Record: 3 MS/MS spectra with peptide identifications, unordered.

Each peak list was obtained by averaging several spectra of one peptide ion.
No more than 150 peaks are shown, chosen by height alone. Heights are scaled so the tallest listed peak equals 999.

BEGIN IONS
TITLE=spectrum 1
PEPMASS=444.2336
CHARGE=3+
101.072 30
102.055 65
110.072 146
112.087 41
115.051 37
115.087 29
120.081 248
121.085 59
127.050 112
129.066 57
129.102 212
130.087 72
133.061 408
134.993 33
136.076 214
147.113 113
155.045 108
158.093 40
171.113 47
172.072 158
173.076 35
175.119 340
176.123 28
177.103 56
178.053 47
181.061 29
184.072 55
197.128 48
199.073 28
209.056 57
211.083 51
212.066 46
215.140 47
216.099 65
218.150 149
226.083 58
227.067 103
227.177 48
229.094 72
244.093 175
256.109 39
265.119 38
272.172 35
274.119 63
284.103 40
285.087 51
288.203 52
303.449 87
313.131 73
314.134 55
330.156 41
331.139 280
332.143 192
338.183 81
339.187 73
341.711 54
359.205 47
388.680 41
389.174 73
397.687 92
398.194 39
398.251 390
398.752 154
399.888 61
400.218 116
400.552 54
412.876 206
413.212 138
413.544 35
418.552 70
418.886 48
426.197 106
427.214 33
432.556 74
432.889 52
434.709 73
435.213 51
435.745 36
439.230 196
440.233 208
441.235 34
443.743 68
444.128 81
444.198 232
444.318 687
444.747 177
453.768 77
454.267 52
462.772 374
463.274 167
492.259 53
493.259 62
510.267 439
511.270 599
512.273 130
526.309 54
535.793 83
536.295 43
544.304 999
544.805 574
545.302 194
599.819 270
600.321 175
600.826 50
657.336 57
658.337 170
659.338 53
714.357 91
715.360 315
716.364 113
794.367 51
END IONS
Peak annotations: 175.12 -> y1 +R | 288.20 -> y2 +L | 526.31 -> y4 +TH | 341.71 -> y5^2 +R | 398.25 -> y6^2 +I | 462.77 -> y7^2 +E | 544.30 -> y8^2 +Y | 244.09 -> b2 +DQ | 158.09 -> y1-17 | 453.77 -> y7-18^2 | 535.79 -> y8-17^2 | 599.82 -> y9-17^2 | 226.08 -> b2-18 | 227.07 -> b2-17 | 216.10 -> a2 | 101.07 -> immonium Q | 102.06 -> immonium E | 110.07 -> immonium H | 112.09 -> immonium R-17 | 136.08 -> immonium Y | 176.12 -> y1 iso1 | 398.75 -> y6^2 iso1 | 454.27 -> y7-18^2 iso1 | 463.27 -> y7^2 iso1 | 536.30 -> y8-17^2 iso1 | 544.81 -> y8^2 iso1 | 545.30 -> y8^2 iso2 | 600.32 -> y9-17^2 iso1 | 600.83 -> y9-17^2 iso2
Candidate: DQYEIRTHLR, very strong
Protein match: Small ribosomal subunit protein uS10 (rpsJ, P0A7R5)

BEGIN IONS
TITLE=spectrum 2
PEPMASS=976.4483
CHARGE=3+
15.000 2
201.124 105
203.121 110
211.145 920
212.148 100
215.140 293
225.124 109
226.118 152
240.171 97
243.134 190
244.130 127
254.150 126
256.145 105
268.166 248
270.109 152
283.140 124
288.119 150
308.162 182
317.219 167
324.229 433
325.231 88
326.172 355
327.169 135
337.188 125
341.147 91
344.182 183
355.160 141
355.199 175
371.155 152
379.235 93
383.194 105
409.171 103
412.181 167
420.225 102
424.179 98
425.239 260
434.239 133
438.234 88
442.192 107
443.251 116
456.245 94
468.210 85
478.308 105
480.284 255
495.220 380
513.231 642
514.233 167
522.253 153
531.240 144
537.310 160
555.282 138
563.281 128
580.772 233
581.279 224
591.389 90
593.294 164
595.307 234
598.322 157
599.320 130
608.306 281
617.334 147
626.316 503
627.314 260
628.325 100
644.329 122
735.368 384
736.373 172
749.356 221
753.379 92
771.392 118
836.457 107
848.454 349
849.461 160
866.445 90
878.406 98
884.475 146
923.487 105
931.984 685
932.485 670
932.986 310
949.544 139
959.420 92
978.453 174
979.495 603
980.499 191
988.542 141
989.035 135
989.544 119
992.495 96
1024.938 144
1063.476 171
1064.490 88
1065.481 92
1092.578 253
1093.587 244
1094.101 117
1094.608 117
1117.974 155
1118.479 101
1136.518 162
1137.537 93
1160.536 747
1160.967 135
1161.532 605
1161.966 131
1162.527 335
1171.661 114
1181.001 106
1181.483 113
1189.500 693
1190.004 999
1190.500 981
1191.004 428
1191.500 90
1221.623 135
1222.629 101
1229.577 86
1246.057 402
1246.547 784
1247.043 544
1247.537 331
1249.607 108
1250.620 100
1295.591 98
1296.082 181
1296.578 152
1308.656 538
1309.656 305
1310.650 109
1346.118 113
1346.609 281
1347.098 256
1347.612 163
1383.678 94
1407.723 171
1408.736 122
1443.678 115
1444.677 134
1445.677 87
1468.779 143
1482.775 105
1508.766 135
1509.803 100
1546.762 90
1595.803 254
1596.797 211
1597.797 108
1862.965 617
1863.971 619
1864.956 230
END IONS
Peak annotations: 434.24 -> y4 | 563.28 -> y5 +E | 749.36 -> y6 +W | 878.41 -> y7 +E | 1063.48 -> y9 +GQ | 1160.54 -> y10 +P | 580.77 -> y10^2 | 1346.61 -> y11 +W | 1443.68 -> y12 +P | 243.13 -> b2 +EL | 344.18 -> b3 +T | 443.25 -> b4 +V | 495.22 -> y8-17^2 | 225.12 -> b2-18 | 326.17 -> b3-18 | 425.24 -> b4-18 | 215.14 -> a2 | 581.28 -> y10^2 iso1 | 1064.49 -> y9 iso1 | 1065.48 -> y9 iso2 | 1161.53 -> y10 iso1 | 1162.53 -> y10 iso2 | 1347.61 -> y11 iso1 | 1444.68 -> y12 iso1 | 1445.68 -> y12 iso2
Candidate: ELTVIGSWM(ox)NYSSPWPGQEWETASR, strong
Protein match: Galactitol 1-phosphate 5-dehydrogenase (gatD, P0A9S3)

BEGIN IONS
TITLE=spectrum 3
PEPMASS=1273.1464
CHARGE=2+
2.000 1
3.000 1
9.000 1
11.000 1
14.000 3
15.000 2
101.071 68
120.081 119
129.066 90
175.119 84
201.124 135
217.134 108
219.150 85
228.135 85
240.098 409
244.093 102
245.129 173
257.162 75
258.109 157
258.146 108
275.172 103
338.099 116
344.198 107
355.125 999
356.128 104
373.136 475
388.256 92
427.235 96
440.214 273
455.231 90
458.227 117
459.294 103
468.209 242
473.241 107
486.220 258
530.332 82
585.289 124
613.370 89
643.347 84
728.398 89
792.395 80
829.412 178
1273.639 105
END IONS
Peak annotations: 275.17 -> y2 +QK | 388.26 -> y3 +I | 459.29 -> y4 +A | 530.33 -> y5 +A | 792.40 -> y7 +DM(ox) | 258.11 -> b2 +EQ | 373.14 -> b3 +D | 486.22 -> b4 +L | 585.29 -> b5 +V | 257.16 -> y2-18 | 258.15 -> y2-17 | 613.37 -> y6-64 | 728.40 -> y7-64 | 643.35 -> y12-18^2 | 240.10 -> b2-18 | 355.13 -> b3-18 | 468.21 -> b4-18 | 458.23 -> a4 | 217.13 -> int. PF-28 | 228.14 -> int. VQ | 244.09 -> int. QD | 245.13 -> int. PF | 344.20 -> int. PFV | 473.24 -> int. PFVE | 101.07 -> immonium Q | 120.08 -> immonium F | 356.13 -> b3-18 iso1
Candidate: EQDLVQPFVEGLADIVDM(ox)AAIQK, strong
Protein match: Phosphoglucomutase (pgm, P36938)

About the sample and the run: Sample: Escherichia coli. Precursors were fragmented using HCD.